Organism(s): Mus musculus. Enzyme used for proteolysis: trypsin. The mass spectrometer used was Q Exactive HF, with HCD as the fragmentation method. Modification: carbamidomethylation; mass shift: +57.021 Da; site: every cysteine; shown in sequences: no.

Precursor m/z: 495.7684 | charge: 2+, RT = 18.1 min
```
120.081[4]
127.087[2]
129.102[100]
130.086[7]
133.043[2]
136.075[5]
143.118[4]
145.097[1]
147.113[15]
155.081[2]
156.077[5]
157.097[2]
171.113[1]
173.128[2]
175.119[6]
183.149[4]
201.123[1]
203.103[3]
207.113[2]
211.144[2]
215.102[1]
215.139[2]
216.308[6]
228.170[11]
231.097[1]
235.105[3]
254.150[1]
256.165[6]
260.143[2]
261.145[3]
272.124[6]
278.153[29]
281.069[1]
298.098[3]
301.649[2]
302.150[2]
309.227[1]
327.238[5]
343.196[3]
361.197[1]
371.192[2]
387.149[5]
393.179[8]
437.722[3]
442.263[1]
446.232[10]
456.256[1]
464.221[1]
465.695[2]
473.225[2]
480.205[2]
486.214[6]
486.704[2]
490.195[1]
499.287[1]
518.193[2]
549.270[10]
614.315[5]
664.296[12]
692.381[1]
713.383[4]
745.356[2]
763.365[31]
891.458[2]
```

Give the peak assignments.
129.102 y1-18
130.086 y1-17
147.113 y1
157.097 GV internal
211.144 b2-17
215.102 VN(+0.98) internal
228.170 b2
260.143 y2-18
272.124 VN(+0.98)G internal
278.153 y2
309.227 b3-18
327.238 b3
343.196 KVN(+0.98) internal
371.192 VN(+0.98)GV internal
387.149 N(+0.98)GVD internal
393.179 y3
437.722 y8-17^2
442.263 b4
446.232 y8^2
499.287 b5
549.270 y5
664.296 y6
713.383 b7
745.356 y7-18
763.365 y7
891.458 y8

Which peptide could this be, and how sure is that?
VKVN(+0.98)GVDMK
P(correct): 0.99

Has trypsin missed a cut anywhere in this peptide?
Missed cleavage count: 1; located after K2.

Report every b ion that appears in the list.
b2, b3, b4, b5 and b7.

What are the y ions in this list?
y1, y2, y3, y5, y6, y7 and y8.